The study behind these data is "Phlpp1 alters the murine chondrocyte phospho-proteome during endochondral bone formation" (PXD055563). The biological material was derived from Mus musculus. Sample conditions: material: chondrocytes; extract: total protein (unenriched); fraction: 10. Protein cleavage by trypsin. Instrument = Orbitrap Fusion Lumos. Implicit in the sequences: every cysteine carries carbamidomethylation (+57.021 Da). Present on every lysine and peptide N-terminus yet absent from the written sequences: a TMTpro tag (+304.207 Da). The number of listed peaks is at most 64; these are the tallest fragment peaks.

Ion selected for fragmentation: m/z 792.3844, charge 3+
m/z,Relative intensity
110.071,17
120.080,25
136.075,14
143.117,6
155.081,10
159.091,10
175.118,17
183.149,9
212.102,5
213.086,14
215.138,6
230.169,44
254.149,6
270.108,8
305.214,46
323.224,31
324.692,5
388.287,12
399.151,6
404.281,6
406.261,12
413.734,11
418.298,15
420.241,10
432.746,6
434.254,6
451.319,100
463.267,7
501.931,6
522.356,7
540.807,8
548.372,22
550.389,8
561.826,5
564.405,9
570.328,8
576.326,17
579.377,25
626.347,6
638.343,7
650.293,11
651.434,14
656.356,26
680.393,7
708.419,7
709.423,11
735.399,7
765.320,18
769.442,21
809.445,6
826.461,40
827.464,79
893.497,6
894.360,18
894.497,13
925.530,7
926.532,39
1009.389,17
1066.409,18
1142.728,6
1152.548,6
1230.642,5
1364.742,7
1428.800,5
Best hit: DDDDEDGPDADFLTVK (99%)
Mods: only the fixed ones
Elemental formula: C89[13C]14H157N19[15N]4O40
Calculated monoisotopic mass: 2374.1309 Da
Precursor mass error: +0.2 ppm
Source protein: Probable ATP-dependent RNA helicase DDX10 (Ddx10, Q80Y44)
Residues: 627-642
Taxon: Mus musculus
Order not fixed by the main ion series: P8-L13
Peak labels: 451.319 y(1); 550.389 y(2); 651.434 y(3); 420.241 b(1); 650.293 b(3); 765.320 b(4); 894.360 b(5); 1009.389 b(6); 1066.409 b(7); 270.108 int(DGP); 399.151 int(EDGP); 120.080 imm. F; 305.214 intact tag